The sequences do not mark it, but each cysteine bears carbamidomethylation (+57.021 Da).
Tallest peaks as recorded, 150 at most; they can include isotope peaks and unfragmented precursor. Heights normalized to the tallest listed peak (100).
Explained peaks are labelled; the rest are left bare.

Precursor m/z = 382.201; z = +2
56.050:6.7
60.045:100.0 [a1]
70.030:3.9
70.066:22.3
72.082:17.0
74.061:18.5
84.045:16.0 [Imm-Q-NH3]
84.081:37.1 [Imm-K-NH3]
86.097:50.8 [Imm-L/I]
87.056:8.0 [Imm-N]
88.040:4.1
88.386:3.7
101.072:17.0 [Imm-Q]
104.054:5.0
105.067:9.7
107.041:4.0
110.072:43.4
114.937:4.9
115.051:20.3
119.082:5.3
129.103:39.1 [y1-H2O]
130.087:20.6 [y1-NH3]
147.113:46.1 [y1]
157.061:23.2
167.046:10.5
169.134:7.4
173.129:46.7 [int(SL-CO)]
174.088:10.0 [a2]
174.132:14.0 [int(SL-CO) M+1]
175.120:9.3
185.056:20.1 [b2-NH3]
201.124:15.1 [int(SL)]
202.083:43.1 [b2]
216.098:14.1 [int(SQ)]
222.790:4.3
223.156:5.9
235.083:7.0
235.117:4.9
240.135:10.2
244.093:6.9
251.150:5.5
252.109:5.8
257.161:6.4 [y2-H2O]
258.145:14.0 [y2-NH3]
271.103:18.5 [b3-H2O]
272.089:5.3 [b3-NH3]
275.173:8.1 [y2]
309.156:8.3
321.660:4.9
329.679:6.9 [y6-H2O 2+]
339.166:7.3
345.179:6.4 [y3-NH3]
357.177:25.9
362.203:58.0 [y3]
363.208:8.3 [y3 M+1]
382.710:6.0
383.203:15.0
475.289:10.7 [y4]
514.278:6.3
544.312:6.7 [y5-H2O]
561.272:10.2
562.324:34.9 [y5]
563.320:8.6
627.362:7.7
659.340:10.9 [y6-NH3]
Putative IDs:
- SNSLSQK: 99%
Chemical formula: C30H54N10O13
Calculated mass: 762.3872 Da
Explained intensity: 65%
Bond coverage: 5 of 6
Measured neutral mass: 762.387 Da
Residues the ladder does not order: S1-N2

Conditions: The runs appear to be proteomic (1 µg total) injections of what may be sand samples, possibly extracted with acetic acid. They fall into two groups (e1 and e2) with three runs each. Cleaved with trypsin. MS2 fragmentation method: HCD.